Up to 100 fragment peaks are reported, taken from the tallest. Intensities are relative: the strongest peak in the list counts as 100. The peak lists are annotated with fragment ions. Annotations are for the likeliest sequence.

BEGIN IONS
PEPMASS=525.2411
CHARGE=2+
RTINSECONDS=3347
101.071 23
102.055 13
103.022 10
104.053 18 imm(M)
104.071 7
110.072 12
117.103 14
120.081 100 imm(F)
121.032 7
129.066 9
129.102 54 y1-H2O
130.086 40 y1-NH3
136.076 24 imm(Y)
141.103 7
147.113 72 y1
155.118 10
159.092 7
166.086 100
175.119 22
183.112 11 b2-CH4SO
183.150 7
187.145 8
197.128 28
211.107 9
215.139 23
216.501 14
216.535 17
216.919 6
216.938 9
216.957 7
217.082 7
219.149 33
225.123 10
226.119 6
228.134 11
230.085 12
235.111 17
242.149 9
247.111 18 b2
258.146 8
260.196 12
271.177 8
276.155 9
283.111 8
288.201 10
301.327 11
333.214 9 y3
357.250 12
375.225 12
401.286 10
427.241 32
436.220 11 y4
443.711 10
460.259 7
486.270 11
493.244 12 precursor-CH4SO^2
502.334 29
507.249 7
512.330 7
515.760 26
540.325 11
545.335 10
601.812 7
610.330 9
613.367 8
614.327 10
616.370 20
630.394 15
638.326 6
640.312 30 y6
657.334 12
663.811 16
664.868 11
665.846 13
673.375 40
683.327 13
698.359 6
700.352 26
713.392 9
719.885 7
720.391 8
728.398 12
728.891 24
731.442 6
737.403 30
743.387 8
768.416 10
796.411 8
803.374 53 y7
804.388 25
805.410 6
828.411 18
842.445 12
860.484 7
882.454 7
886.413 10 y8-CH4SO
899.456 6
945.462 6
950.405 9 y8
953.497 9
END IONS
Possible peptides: {"VM[Oxidation]YGFCSVK": "99%"}
Chemical formula: C47H72N10O13S2
Theoretical neutral mass: 1048.4722 Da
Mass error: -4.3 ppm
Source protein: Drebrin (Dbn1, Q9QXS6)
Residues: 63-71
Protein's organism: Mus musculus
Stretches of unproven order: G4-F5, S7-V8
Likely interfering peptide: RAAQLCGAGMAAVVEK, charge 3, m/z 525.61; its peaks: 276.16 = y2, 375.23 = y3, 427.24 = b4, 540.33 = b5, 616.37 = y6, 700.35 = b7, 828.41 = b9

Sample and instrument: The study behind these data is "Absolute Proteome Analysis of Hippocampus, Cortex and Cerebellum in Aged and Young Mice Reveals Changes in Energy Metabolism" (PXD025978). The biological material was derived from Mus musculus. Sample details: strain: C57BL/10J; extract: SDS lysate, MED FASP LysC and trypsin digest. Proteolysis was carried out with trypsin. Instrument used: Q Exactive HF. Fragmentation used: HCD.